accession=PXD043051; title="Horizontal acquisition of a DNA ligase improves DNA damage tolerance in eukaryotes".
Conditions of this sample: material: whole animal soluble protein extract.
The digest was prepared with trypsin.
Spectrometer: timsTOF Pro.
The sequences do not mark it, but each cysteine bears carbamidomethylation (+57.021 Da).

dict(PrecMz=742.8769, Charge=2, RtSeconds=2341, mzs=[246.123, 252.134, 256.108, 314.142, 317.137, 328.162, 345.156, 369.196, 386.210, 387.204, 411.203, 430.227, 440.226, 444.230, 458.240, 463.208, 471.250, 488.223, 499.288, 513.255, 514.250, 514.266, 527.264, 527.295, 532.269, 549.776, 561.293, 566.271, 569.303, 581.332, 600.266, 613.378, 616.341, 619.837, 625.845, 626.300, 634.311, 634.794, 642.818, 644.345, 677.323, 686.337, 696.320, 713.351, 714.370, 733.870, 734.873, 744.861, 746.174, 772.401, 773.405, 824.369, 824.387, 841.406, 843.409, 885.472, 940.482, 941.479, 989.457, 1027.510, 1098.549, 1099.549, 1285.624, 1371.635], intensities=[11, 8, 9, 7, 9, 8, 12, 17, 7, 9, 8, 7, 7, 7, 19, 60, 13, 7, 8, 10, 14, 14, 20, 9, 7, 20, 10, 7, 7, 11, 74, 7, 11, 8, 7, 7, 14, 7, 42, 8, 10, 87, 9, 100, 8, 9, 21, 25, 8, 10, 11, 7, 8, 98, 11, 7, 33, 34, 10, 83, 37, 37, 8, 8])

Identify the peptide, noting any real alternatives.
ISWASVQLHCQR, probability 0.99

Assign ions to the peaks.
345.156  int. SWA
369.196  b3-H2O
387.204  b3
440.226  b4-H2O
458.240  b4
463.208  y3
514.266  y8²⁺
527.264  b5-H2O
549.776  y9²⁺
600.266  y4
616.341  a6
634.311  y10-NH3²⁺
642.818  y10²⁺
644.345  b6
677.323  y11-H2O²⁺
686.337  y11²⁺
696.320  y5-NH3
713.351  y5
733.870  p-H2O²⁺
772.401  b7
824.387  y6-NH3
841.406  y6
885.472  b8
940.482  y7
941.479  y7 13C
1027.510  y8
1098.549  y9
1099.549  y9 13C
1371.635  y11

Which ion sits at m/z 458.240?
The annotation at m/z 458.240 is b4, which stands for the first 4 residues (ISWA), charge 1+.

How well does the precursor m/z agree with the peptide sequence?
The theoretical m/z is 742.8750, which gives an error of +2.6 ppm.